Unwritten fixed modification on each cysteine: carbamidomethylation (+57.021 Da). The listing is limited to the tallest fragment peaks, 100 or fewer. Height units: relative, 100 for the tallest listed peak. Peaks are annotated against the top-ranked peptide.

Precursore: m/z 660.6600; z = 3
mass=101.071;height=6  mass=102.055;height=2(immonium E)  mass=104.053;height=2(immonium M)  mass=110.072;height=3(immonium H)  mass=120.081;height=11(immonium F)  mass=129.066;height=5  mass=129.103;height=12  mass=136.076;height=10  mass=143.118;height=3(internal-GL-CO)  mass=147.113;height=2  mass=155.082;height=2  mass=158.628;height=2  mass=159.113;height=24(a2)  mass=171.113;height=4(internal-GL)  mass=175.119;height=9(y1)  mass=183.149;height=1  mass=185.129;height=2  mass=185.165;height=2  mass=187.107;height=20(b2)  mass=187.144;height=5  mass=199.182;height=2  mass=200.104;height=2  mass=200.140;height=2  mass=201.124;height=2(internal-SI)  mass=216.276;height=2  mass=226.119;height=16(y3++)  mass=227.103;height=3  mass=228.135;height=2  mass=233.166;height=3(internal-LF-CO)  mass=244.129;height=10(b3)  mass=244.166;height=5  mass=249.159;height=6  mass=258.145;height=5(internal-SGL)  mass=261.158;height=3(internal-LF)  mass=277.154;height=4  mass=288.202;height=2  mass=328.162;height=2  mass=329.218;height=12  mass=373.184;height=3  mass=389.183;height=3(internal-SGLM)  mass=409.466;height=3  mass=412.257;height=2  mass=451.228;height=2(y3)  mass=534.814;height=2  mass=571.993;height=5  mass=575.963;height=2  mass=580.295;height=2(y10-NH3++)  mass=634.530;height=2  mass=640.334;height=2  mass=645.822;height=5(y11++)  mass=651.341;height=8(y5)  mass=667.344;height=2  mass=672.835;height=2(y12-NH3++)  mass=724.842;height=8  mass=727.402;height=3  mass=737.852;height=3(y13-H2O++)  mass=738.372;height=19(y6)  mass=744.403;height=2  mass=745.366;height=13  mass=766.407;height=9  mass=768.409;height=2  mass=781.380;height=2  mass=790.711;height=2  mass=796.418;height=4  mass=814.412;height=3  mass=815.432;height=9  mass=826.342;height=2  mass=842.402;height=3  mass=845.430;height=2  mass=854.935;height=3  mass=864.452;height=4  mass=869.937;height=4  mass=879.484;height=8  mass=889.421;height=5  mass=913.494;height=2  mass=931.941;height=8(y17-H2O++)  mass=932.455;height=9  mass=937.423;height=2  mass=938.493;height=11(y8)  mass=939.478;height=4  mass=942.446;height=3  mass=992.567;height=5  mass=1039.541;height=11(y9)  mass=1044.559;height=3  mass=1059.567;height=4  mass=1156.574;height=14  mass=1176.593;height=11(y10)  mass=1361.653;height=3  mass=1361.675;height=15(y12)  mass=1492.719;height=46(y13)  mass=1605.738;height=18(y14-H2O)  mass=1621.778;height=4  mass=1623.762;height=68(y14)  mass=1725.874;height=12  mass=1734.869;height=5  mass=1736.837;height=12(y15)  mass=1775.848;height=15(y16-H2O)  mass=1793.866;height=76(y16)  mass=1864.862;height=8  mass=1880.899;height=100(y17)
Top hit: VSGLMMANHTSISSLFER [very strong, 99%]
Elemental formula: C84H138N24O27S2
Theoretical neutral mass: 1978.9605 Da
Precursor error: -1.2 ppm
Share of listed intensity explained: 67%
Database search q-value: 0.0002
Protein: Tubulin gamma-1 chain (TUBG1, P23258)
Stretches of unproven order: S11-I12, S14-L15, F16-E17

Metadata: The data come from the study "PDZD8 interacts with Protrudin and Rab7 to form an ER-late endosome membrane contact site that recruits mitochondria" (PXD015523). The sample was prepared from Homo sapiens. DSP-crosslinked HCT116 lysates; antibody pull-down on protein G magnetic beads, on-column trypsin digestion, C18 StageTips; 50 cm PepMap column, 140 min gradient, Q Exactive Plus, data-dependent top-10 HCD; MaxQuant/Andromeda peak lists. The peptides come from proteins digested with trypsin. Instrument = Q Exactive Plus. Note that fragments of known charge are reported as if singly charged.